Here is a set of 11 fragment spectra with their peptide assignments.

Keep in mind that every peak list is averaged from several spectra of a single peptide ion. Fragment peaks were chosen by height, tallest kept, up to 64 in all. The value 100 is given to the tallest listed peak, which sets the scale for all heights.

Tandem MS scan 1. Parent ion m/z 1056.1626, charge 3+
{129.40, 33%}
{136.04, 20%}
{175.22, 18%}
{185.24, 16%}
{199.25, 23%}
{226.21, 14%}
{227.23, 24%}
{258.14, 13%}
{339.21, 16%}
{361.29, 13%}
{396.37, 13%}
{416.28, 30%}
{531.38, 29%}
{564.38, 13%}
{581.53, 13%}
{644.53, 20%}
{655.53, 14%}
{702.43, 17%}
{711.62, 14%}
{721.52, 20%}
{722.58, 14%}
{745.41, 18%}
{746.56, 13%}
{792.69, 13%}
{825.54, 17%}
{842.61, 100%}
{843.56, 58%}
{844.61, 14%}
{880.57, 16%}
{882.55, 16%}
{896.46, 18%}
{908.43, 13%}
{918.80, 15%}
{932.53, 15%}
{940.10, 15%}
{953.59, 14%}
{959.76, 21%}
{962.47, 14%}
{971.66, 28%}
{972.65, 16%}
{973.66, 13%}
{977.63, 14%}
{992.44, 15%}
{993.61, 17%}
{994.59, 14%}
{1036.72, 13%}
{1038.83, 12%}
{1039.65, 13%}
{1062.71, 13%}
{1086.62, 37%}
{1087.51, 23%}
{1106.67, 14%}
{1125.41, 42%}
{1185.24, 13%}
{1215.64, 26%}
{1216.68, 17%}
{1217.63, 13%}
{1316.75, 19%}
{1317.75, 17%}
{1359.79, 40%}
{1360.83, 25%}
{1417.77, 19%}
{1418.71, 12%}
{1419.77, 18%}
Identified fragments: 175.22 = y1 +R, 416.28 = y3 +QL, 531.38 = y4 +D, 644.53 = y5 +L, 745.41 = y6 +T, 842.61 = y7 +P, 971.66 = y8 +E, 1086.62 = y9 +D, 1215.64 = y10 +E, 1316.75 = y11 +T, 1417.77 = y12 +T, 227.23 = b2 +LI, 721.52 = b7, 953.59 = y8-H2O, 199.25 = a2, 1039.65 = a11, 825.54 = y14^2+ or y7-NH3, 136.04 = imm. Y, 843.56 = y7 iso1, 972.65 = y8 iso1, 1087.51 = y9 iso1, 1216.68 = y10 iso1, 1418.71 = y12 iso1
Best match: LIVGPQLSDGSYN(deam)DGTMTTEDEPTLDQLR
Certainty: good, 85%
Close rivals: LIVGPQ(deam)LSDGSYNDGTMTTEDEPTLDQLR (speculative, 10%)
Localization is not certain.

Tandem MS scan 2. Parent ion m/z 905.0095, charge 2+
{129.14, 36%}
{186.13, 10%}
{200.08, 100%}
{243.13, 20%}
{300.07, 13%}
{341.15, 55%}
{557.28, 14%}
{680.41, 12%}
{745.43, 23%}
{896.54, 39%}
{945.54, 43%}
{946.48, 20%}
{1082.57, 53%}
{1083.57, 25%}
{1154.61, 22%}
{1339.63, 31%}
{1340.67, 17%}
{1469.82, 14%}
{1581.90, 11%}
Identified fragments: 745.43 = y7, 945.54 = y9 +SI, 1082.57 = y10 +H, 1339.63 = y13 +SVA, 1581.90 = y15 +LE, 341.15 = b3 +NLL, 557.28 = b5 +ES, 129.14 = y1-H2O, 243.13 = y2-NH3, 200.08 = a2, 946.48 = y9 iso1, 1083.57 = y10 iso1, 1340.67 = y13 iso1
Best match: NLLESVAHSIAEATLLK
Certainty: good, 90%
Close rivals: n/a

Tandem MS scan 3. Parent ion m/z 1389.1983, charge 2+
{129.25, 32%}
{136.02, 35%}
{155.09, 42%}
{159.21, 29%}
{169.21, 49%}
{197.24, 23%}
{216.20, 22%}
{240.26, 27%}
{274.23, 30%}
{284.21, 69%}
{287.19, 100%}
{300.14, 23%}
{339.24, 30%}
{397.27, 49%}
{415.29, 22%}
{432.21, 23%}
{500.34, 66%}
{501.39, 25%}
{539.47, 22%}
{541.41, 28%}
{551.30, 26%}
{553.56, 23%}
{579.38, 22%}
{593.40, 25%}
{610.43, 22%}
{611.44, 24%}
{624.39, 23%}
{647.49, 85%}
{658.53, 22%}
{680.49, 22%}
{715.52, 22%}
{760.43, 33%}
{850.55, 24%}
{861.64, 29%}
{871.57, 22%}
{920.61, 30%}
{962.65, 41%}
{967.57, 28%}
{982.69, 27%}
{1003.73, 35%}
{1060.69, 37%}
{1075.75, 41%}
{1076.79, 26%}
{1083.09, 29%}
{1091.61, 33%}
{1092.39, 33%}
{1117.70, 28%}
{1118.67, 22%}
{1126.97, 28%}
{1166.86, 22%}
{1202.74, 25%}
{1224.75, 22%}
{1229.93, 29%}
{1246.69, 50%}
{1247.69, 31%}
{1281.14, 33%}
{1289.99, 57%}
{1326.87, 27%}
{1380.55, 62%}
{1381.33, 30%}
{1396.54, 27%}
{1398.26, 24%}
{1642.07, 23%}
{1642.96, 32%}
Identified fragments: 274.23 = y2 +VR, 500.34 = y4 +PE, 647.49 = y5 +F, 760.43 = y6 +I, 861.64 = y7 +T, 962.65 = y8 +T, 1075.75 = y9 +L, 1326.87 = y11 +NH, 1642.07 = y13 +WE, 1091.61 = y18^2+, 1289.99 = y22^2+, 579.38 = b6-NH3, 1380.55 = p-H2O^2+, 159.21 = imm. W, 501.39 = y4 iso1, 1076.79 = y9 iso1
Best match: QAPGELPTLNDWENHLTTIFPEVR
Certainty: good, 90%
Close rivals: n/a

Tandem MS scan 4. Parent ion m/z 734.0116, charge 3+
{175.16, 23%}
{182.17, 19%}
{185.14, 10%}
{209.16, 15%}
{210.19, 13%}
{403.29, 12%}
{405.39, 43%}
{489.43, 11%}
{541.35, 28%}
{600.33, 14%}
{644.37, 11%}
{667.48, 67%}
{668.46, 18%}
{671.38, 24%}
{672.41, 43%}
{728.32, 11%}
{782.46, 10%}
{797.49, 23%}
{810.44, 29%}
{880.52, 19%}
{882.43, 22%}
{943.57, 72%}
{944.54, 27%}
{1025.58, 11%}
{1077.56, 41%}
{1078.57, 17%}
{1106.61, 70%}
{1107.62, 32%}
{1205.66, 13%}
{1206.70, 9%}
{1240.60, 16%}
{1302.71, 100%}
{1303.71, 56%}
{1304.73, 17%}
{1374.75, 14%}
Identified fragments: 175.16 = y1 +R, 403.29 = y3 +EV, 667.48 = y5 +TY, 943.57 = y7 +FE, 1106.61 = y8 +Y, 1205.66 = y9 +V, 1302.71 = y10 +P, 541.35 = b5-H2O, 672.41 = b6-H2O, 810.44 = b7-NH3, 880.52 = b8-H2O, 489.43 = b9-H2O^2+, 1240.60 = b11-NH3, 728.32 = p-H2O^3+, 668.46 = y5 iso1, 944.54 = y7 iso1, 1107.62 = y8 iso1, 1206.70 = y9 iso1, 1303.71 = y10 iso1
Best match: QVMEAMHAPVYFETYEVR
Certainty: good, 90%
Close rivals: n/a

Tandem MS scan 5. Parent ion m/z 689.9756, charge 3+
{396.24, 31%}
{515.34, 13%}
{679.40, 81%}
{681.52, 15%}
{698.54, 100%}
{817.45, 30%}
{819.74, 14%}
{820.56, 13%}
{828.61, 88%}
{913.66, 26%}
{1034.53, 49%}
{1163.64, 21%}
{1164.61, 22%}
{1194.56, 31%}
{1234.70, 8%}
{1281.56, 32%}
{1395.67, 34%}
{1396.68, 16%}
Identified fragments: 679.40 = y5, 1194.56 = y9, 1281.56 = y10 +S, 1395.67 = y11 +N, 698.54 = y11^2+, 828.61 = y13^2+ +FI, 913.66 = y15^2+ +GL, 396.24 = b4-NH3, 1163.64 = b10-H2O, 1164.61 = b10-NH3, 1234.70 = b11-H2O, 819.74 = y13-H2O^2+ or y13-NH3^2+, 1034.53 = y8 or b9, 1396.68 = y11 iso1
Best match: QNGLFINSC(cam)FAHC(cam)QSER
Certainty: good, 90%
Close rivals: n/a

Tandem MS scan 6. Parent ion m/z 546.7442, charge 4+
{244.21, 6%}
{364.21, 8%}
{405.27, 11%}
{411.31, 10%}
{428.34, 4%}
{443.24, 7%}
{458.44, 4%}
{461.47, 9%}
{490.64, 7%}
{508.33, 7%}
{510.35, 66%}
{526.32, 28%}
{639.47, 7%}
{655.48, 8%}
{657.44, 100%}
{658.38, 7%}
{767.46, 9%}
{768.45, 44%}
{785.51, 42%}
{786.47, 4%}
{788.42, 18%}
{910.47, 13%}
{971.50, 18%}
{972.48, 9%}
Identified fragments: 971.50 = y7, 405.27 = y10^3+ +AGI, 411.31 = b4, 526.32 = b5 +D, 788.42 = b7 +M(ox)D, 443.24 = b8^2+ +P, 508.33 = b5-H2O, 655.48 = b6-H2O
Best match: PLAEDM(ox)DPSAGIEEEYHHK
Certainty: good, 90%
Close rivals: n/a

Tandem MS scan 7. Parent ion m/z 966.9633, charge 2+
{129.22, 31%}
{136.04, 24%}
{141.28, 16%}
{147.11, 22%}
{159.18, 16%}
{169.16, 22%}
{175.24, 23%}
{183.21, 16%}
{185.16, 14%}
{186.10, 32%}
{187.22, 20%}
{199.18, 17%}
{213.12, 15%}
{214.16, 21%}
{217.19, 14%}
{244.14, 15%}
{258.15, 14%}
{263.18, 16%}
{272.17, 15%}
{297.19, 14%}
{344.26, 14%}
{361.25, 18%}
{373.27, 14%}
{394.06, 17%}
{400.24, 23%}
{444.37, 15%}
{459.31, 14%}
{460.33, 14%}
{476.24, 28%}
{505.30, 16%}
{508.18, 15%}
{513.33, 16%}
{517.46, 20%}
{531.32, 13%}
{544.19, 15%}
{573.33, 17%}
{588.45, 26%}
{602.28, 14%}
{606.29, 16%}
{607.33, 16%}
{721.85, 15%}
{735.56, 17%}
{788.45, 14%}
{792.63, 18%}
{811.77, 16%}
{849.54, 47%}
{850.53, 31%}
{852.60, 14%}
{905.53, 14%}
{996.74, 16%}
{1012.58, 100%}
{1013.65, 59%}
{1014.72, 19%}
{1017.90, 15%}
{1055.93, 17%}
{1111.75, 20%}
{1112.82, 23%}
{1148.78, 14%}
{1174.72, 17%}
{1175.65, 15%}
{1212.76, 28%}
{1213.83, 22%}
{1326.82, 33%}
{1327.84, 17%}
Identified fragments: 147.11 = y1 +K, 373.27 = y3 +LI, 517.46 = y5 +GS, 588.45 = y6 +A, 735.56 = y7 +F, 792.63 = y8 +G, 849.54 = y9 +G, 1012.58 = y10 +Y, 1111.75 = y11 +V, 1212.76 = y12 +T, 1326.82 = y13 +N, 214.16 = b2 +NV, 361.25 = b3 +M(ox), 476.24 = b4 +D, 607.33 = b5 +M, 129.22 = y1-H2O, 344.26 = b3-NH3, 459.31 = b4-NH3, 186.10 = a2, 136.04 = imm. Y, 850.53 = y9 iso1, 1013.65 = y10 iso1, 1213.83 = y12 iso1, 1327.84 = y13 iso1
Best match: NVM(ox)DMNTVYGGFAGSLIK
Certainty: firm, 98%
Close rivals: n/a

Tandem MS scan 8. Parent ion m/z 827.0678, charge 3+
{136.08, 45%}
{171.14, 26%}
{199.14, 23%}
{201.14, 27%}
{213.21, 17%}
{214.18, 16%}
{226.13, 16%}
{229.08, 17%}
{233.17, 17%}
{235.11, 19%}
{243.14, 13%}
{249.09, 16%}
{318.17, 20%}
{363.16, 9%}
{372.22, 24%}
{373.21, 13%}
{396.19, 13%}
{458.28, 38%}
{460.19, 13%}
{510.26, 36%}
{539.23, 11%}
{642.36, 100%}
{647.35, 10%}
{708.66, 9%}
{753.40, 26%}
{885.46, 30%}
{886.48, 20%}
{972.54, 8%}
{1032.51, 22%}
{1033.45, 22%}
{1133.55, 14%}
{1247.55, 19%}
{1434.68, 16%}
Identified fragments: 458.28 = y4, 642.36 = y6 +PS, 885.46 = y8 +DQ, 1032.51 = y9 +F, 1133.55 = y10 +T, 1247.55 = y11 +N, 171.14 = b3^2+ +QVL, 753.40 = y7-NH3, 510.26 = b5-NH3, 886.48 = y8 iso1
Best match: QVLADASTFIWNTFDQPSPADR
Certainty: good, 90%
Close rivals: n/a

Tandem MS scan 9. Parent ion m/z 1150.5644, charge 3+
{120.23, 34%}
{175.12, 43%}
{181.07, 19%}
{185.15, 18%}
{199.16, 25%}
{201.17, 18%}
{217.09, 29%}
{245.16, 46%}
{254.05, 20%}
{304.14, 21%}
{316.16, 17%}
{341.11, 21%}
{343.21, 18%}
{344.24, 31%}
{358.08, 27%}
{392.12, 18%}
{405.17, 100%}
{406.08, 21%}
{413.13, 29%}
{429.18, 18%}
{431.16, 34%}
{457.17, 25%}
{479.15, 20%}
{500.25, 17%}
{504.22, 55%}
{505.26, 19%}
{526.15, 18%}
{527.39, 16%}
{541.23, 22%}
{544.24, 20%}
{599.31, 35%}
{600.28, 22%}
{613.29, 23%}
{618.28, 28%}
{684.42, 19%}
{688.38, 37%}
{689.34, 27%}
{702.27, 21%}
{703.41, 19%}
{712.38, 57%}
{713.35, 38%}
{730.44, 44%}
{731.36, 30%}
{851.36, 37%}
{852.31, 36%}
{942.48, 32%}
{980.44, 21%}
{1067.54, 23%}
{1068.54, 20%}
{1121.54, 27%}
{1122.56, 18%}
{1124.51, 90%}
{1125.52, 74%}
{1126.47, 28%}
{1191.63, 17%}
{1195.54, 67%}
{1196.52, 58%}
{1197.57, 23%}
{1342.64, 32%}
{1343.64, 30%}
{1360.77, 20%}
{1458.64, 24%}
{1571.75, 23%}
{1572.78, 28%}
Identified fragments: 175.12 = y1 +R, 304.14 = y2 +E, 405.17 = y3 +T, 504.22 = y4 +V, 688.38 = y6 +AL, 851.36 = y7 +Y, 980.44 = y8 +E, 1067.54 = y9 +S, 1124.51 = y10 +G, 1195.54 = y11 +A, 1342.64 = y12 +F, 1572.78 = y14 +N(deam)D, 942.48 = y17^2+ +PTL, 1360.77 = y25^2+, 358.08 = b3 +LPF, 457.17 = b4 +V, 544.24 = b5 +S, 316.16 = b6^2+ +S, 730.44 = b7 +V, 599.31 = y5-H2O, 613.29 = b6-H2O, 712.38 = b7-H2O, 1121.54 = b10 or y21^2+, 120.23 = imm. F, 406.08 = y3 iso1, 505.26 = y4 iso1, 1068.54 = y9 iso1, 1125.52 = y10 iso1, 1196.52 = y11 iso1, 1343.64 = y12 iso1
Best match: LPFVSSVPFFSPSSSPTLN(deam)DFAGSEYALVTER
Certainty: firm, 99%
Close rivals: n/a

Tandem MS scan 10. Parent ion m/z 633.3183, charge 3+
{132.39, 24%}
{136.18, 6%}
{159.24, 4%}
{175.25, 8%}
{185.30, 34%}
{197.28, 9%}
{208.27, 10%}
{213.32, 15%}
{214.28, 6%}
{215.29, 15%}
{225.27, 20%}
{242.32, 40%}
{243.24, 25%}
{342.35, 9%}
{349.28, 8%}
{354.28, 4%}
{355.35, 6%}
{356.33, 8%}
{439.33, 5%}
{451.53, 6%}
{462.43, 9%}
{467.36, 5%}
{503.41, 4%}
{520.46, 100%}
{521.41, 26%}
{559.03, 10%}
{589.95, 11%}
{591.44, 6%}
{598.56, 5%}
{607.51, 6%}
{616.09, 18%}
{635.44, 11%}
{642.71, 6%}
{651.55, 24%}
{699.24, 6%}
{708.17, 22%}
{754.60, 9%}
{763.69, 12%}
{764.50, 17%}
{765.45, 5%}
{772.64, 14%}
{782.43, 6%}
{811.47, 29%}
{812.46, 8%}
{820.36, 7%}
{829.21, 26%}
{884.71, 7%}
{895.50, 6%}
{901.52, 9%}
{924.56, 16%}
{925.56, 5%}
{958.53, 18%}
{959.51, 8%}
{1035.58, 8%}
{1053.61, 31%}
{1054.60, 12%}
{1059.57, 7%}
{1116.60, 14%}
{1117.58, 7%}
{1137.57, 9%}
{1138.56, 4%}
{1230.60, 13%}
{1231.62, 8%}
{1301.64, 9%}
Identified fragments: 175.25 = y1 +R, 520.46 = y4 +PTF, 635.44 = y5 +D, 764.50 = y6 +E, 901.52 = y7 +H, 451.53 = y7^2+, 958.53 = y8 +G, 1059.57 = y9 +T, 354.28 = y9^3+, 1116.60 = y10 +G, 1230.60 = y11 +N, 616.09 = y11^2+, 1301.64 = y12 +A, 651.55 = y12^2+, 708.17 = y13^2+ +L, 772.64 = y14^2+ +E, 829.21 = y15^2+ +L, 242.32 = b2 +LQ, 355.35 = b3 +L, 782.43 = b7, 503.41 = y4-NH3, 763.69 = y14-H2O^2+, 225.27 = b2-NH3, 467.36 = b4-NH3, 754.60 = a7, 559.03 = y10^2+ or b11-H2O^2+, 521.41 = y4 iso1, 959.51 = y8 iso1, 1117.58 = y10 iso1, 1231.62 = y11 iso1
Best match: LQLELANGTGHEDPTFR
Certainty: firm, 99%
Close rivals: n/a

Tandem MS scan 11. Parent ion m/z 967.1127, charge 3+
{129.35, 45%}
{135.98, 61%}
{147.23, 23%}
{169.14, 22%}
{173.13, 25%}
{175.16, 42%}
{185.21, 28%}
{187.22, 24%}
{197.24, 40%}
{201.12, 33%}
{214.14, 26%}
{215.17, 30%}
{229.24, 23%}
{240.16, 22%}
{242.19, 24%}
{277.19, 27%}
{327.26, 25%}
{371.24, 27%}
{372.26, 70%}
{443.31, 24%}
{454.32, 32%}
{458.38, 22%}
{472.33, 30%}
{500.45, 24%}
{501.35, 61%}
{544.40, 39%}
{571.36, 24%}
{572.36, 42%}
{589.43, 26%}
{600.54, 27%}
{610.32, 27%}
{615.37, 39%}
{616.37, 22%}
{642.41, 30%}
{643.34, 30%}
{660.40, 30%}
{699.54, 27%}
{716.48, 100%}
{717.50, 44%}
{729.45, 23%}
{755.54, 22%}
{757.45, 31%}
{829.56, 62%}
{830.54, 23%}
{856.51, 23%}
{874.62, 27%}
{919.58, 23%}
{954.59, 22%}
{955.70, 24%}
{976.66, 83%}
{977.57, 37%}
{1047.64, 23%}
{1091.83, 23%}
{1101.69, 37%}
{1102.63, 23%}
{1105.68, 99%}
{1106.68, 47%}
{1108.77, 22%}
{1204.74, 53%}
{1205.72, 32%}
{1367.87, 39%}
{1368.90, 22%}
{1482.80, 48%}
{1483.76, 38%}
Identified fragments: 175.16 = y1 +R, 443.31 = y3 +MH, 544.40 = y4 +T, 615.37 = y5 +A, 716.48 = y6 +T, 829.56 = y7 +I, 976.66 = y8 +F, 1105.68 = y9 +E, 1204.74 = y10 +V, 1367.87 = y11 +Y, 1482.80 = y12 +D, 242.19 = b2 +QL, 589.43 = b5 +M(ox)EA, 660.40 = b6 +A, 874.62 = b8 +DV, 699.54 = y6-NH3, 371.24 = b3-H2O, 372.26 = b3-NH3, 501.35 = b4-NH3, 571.36 = b5-H2O, 572.36 = b5-NH3, 642.41 = b6-H2O, 757.45 = b7-H2O, 856.51 = b8-H2O, 717.50 = y6 iso1, 830.54 = y7 iso1, 977.57 = y8 iso1, 1106.68 = y9 iso1, 1205.72 = y10 iso1, 1368.90 = y11 iso1, 1483.76 = y12 iso1
Best match: QLM(ox)EAADVDGNGSIDYVEFITATMHR
Certainty: firm, 99%
Close rivals: n/a

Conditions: Organism of origin: Zea mays. Fragmentation = HCD. Fragment tolerance: 0.5 m/z.